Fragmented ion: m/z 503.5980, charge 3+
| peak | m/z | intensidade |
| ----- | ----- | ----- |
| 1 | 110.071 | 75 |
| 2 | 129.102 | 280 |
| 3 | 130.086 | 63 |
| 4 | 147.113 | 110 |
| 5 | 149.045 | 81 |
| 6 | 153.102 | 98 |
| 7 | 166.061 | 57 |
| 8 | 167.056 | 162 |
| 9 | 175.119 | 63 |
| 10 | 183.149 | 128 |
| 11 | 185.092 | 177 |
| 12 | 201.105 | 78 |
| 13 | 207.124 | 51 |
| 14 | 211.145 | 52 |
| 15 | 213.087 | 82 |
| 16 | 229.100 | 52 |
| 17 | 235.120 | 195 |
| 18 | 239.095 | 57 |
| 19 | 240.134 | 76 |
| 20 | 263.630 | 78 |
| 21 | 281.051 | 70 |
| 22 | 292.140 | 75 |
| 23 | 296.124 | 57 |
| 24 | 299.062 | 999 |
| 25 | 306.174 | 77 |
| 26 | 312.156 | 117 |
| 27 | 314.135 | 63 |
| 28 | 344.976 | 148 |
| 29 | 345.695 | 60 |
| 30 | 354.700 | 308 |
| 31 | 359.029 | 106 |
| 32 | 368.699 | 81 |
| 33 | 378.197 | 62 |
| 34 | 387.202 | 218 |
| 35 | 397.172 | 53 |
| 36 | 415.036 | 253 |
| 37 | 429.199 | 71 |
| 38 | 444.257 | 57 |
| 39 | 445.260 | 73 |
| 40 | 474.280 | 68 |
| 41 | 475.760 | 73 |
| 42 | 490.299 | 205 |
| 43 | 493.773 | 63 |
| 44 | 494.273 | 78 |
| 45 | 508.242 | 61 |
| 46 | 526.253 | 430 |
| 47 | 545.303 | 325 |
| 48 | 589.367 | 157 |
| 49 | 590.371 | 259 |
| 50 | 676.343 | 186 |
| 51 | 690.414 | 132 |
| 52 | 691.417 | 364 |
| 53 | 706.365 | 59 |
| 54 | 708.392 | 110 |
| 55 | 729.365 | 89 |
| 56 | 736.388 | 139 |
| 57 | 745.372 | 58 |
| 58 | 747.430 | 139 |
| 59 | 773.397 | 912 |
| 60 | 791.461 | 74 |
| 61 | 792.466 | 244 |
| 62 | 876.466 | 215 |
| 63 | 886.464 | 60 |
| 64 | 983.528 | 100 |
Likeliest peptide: PHGPHPLPMTATPR
ID confidence: 99%
Formula: C67H105N21O17S
Theoretical neutral mass: 1507.7718 Da
Precursor error: +0.2 ppm
Intensity explained: 36%
Cleavages seen: 10 of 13
Taxon: Homo sapiens
Precursor neutral mass: 1507.772 Da
Fragment ions: 175.119: y1+ | 444.257: y4+ | 545.303: y5+ | 676.343: y6+ | 773.397: y7+ | 387.202: y7++ | 983.528: y9+ | 706.365: y13++ | 235.120: b2+ | 292.140: b3+ | 526.253: b5+ | 263.630: b5++ | 312.156: b6++ | 736.388: b7+ | 368.699: b7++ | 378.197: y7-H2O++ | 508.242: b5-H2O+ | 207.124: a2+ | 708.392: a7+ | 429.199: internal HGPH | 110.071: imm H
Further peaks fit a co-eluting peptide: DPTTVTTLR, charge 2, m/z 502.27; its peaks: 213.087: b2+ | 314.135: b3+ | 490.299: y4+ | 589.367: y5+ | 690.414: y6+ | 791.461: y7+

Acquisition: The sample originates from Homo sapiens. The sample was digested using trypsin. Fragmentation by HCD.